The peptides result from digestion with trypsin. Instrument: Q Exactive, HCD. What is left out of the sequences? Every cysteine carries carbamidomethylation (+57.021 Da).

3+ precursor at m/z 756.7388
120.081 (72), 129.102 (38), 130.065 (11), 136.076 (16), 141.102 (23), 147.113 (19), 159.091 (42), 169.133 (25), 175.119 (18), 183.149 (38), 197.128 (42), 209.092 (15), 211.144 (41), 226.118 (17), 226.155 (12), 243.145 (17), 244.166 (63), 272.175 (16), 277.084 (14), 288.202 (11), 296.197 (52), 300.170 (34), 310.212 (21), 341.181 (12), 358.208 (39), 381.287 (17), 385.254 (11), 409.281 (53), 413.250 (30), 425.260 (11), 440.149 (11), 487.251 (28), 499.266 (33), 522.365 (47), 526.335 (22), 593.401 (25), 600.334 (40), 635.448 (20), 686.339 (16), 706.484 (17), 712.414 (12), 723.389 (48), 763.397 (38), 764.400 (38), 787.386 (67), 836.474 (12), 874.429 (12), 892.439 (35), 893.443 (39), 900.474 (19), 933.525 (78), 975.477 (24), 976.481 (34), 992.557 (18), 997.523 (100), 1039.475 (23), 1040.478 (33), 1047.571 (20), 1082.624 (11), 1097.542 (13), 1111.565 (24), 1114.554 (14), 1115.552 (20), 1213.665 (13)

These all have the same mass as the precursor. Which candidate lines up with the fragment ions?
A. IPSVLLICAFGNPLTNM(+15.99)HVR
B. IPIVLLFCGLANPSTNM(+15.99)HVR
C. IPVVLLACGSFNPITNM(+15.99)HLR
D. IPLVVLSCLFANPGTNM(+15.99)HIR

Option C, IPVVLLACGSFNPITNM(+15.99)HLR. Matches among the b and y ions: 3 for A, 2 for B, 15 for C and 8 for D.

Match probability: 0.99
Assigned peaks:
ion	m/z
imm F	120.081
y1	175.119
a2	183.149
b2	211.144
y2	288.202
internal PVV	296.197
b3	310.212
a4	381.287
b4	409.281
y3	425.260
y8++	499.266
b5	522.365
internal PVVLLA	593.401
b6	635.448
y5	686.339
b7	706.484
y6-CH4SO	723.389
y6	787.386
y7-CH4SO	836.474
y7	900.474
y8-CH4SO	933.525
b10-H2O	992.557
y8	997.523
y9-CH4SO	1047.571
y9	1111.565
Probably mixed in: NKGIIWGEDTLM(+15.99)EYLENPK, charge 3, m/z 756.04; its peaks: y1 147.113, b2 243.145, y2 244.166, y3 358.208, b4 413.250, y4 487.251, b5 526.335, y5 600.334, b6 712.414, y6 763.397, y7 892.439, y8 1039.475, b10 1114.554